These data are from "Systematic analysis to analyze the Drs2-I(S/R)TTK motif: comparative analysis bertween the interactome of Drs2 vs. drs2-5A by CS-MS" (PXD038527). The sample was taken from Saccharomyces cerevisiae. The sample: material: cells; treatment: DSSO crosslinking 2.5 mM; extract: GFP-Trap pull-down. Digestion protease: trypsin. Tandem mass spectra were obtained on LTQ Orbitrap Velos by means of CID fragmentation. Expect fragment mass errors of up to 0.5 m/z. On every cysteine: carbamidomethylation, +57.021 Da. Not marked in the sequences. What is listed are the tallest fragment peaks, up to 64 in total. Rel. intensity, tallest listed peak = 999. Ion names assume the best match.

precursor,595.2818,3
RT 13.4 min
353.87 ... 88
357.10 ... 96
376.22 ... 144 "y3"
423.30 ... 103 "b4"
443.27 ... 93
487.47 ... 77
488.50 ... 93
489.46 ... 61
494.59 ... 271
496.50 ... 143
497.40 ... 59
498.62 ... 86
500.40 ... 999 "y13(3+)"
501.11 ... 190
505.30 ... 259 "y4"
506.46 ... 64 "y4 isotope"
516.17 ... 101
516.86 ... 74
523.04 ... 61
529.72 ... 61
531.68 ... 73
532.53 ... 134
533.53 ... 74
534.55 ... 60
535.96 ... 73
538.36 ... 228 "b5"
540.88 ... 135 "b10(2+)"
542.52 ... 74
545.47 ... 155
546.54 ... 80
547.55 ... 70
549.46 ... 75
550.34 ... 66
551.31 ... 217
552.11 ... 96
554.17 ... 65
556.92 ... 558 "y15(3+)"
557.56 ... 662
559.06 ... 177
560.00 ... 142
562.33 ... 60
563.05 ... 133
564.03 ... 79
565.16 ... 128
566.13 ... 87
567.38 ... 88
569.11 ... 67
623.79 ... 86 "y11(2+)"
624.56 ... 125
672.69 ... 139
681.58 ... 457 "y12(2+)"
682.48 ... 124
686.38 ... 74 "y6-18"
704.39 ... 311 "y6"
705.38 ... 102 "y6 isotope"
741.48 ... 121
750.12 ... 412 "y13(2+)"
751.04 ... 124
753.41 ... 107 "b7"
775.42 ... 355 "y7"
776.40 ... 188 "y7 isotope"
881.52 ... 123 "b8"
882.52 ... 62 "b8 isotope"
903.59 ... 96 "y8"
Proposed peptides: {"DGIHDTNKQAQAENSR": 0.99}
Modifications: none; Calculated mass: 1782.8245 Da; Precursor mass error: -0.5 ppm; Explained intensity: 49%; Cleavages seen: 10 of 15; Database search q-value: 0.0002; Organism: Saccharomyces cerevisiae; Neutral mass: 1782.824 Da; Residues the ladder does not order: G2-I3, T6-N7, Q11-A12, N14-R16